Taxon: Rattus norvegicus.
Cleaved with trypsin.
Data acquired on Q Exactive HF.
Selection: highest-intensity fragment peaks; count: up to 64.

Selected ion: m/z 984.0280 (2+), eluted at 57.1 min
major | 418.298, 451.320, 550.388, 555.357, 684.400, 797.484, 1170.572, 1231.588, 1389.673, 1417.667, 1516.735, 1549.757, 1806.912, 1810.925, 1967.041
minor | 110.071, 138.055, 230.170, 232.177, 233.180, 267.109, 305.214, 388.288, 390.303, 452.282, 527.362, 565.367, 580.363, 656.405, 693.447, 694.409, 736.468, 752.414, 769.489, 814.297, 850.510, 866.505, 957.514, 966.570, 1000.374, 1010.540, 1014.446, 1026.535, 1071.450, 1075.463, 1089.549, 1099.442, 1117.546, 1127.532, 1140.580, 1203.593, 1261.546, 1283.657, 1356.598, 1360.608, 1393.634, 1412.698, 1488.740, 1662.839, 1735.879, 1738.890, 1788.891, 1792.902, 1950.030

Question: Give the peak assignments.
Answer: 451.320 -> y1 +K(tmtpro), 550.388 -> y2 +V, 736.468 -> y3 +W, 850.510 -> y4 +N, 1010.540 -> y5 +C(cam), 1170.572 -> y6 +C(cam), 1283.657 -> y7 +I, 1412.698 -> y8 +E, 1549.757 -> y9 +H, 418.298 -> b1 +(tmtpro)-L, 555.357 -> b2 +H, 684.400 -> b3 +E, 797.484 -> b4 +I, 957.514 -> b5 +C(cam), 1117.546 -> b6 +C(cam), 1231.588 -> b7 +N, 1417.667 -> b8 +W, 1516.735 -> b9 +V, 390.303 -> a1, 527.362 -> a2, 656.405 -> a3, 769.489 -> a4, 1089.549 -> a6, 1203.593 -> a7, 1389.673 -> a8, 1488.740 -> a9, 1967.041 -> parent, 267.109 -> internal HE, 110.071 -> immonium H, 305.214 -> cleaved tag

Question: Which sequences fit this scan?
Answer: (tmtpro)-LHEIC(cam)C(cam)NWVK(tmtpro)
Match confidence: very high

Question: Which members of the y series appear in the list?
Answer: y1, y2, y3, y4, y5, y6, y7, y8 and y9.